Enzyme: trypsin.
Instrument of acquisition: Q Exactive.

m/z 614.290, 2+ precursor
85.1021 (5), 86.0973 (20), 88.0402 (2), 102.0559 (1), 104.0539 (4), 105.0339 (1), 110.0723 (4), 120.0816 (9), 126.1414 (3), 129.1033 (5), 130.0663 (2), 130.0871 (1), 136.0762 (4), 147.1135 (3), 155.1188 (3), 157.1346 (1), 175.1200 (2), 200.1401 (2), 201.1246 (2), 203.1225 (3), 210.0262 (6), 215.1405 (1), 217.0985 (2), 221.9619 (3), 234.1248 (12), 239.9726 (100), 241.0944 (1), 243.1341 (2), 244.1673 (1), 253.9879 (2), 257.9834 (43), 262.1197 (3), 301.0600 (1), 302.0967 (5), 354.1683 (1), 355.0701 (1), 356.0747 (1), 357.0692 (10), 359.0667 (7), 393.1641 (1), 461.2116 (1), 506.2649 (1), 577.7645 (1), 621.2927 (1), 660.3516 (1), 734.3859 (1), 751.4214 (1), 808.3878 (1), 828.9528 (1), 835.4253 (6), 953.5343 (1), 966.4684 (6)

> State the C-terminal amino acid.
Lysine, written K.

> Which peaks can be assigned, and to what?
147.11 (y1+) | 506.26 (y4+) | 621.29 (y5+) | 734.39 (y6+) | 835.43 (y7+) | 966.47 (y8+) | 262.12 (b2+) | 393.16 (b3+) | 129.10 (y1-H2O+) | 130.09 (y1-NH3+) | 234.12 (a2+) | 461.21 (int(MTLD)) | 86.10 (immonium L/I) | 88.04 (immonium D) | 104.05 (immonium M) | 120.08 (immonium F)

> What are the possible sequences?
NFMTLDMLDK (99%)

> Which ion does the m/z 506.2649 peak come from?
You are looking at y4+ at m/z 506.2649, which corresponds to the last 4 residues (MLDK), charge 1+.